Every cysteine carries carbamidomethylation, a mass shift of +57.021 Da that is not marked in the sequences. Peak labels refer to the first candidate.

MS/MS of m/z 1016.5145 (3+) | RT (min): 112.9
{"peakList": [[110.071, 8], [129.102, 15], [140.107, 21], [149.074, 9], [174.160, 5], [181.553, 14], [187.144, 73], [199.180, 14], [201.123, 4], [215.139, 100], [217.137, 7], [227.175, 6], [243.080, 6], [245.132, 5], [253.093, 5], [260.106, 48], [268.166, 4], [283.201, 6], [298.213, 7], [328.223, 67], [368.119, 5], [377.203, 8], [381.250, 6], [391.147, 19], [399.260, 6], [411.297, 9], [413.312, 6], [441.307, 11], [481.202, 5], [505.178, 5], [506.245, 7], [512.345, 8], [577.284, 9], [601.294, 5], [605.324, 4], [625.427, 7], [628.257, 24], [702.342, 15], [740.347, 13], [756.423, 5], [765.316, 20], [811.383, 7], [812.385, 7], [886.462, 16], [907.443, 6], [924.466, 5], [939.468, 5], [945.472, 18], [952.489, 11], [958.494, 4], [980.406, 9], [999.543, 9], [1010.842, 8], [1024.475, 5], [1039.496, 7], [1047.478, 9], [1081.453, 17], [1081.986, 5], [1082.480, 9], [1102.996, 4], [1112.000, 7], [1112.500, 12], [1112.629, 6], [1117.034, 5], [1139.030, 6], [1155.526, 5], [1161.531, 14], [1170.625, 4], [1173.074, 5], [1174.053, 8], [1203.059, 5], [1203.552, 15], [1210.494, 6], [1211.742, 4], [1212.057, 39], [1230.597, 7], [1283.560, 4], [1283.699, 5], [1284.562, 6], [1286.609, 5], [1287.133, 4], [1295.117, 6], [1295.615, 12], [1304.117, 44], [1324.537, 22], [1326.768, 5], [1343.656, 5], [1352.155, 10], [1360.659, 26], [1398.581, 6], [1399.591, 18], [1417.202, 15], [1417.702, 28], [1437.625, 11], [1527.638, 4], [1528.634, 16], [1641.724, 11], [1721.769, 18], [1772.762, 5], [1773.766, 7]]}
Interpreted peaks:
628.26  y5
765.32  y6
980.41  y8
1081.45  y9
1210.49  y10
1324.54  y11
1437.63  y12
1721.77  y15
1047.48  y18++
1112.00  y19++
1161.53  y20++
1212.06  y21++
1304.12  y22++
1360.66  y23++
907.44  y23+++
1417.20  y24++
215.14  b2
328.22  b3
441.31  b4
625.43  b5
1211.74  b10
1326.77  b11
756.42  b13++
1103.00  y19-H2O++
1203.06  y21-H2O++
1203.55  y21-NH3++
1295.12  y22-H2O++
1295.62  y22-NH3++
1352.16  y23-NH3++
187.14  a2
413.31  a4
1010.84  p-NH3+++
199.18  internal LL-CO
201.12  internal TV
227.18  internal LL
253.09  internal HD
298.21  internal IK[Propionyl]
368.12  internal HDD
381.25  internal IK[Propionyl]T-H2O
399.26  internal IK[Propionyl]T
411.30  internal LIK[Propionyl]
481.20  internal HDDL
505.18  internal HHDD
512.35  internal LIK[Propionyl]T
110.07  immonium H
1112.50  y19++ 13C
1417.70  y24++ 13C
Interpretation: TLLIK[Propionyl]TVETRDGQVINETSQHHDDLE
Confidence in the match: highly likely
Not ruled out: none close
Mods: propionylation on K5
Precursor error: +0.3 ppm
Share of listed intensity explained: 61%
Backbone bonds with an ion: 17 of 25
Source protein: Vimentin (VIM, P08670)
Protein's organism: Homo sapiens
Observed mass: 3046.522 Da
Residues whose order the peaks leave open: T1-L2, T9-R10, G12-Q13, S19-Q20, H22-E26

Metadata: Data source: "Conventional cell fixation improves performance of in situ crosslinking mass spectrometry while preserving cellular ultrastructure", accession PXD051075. The study's record names Escherichia coli and Homo sapiens. Sample conditions: strain: A549; material: cells; treatment: no fixation; dose: 1 mM labeling reagent; time: 30 min labeling; medium: Ham's F-12K with 10% FBS. The proteins had been digested by trypsin. Fragmentation was carried out by HCD, with Orbitrap Eclipse as the instrument.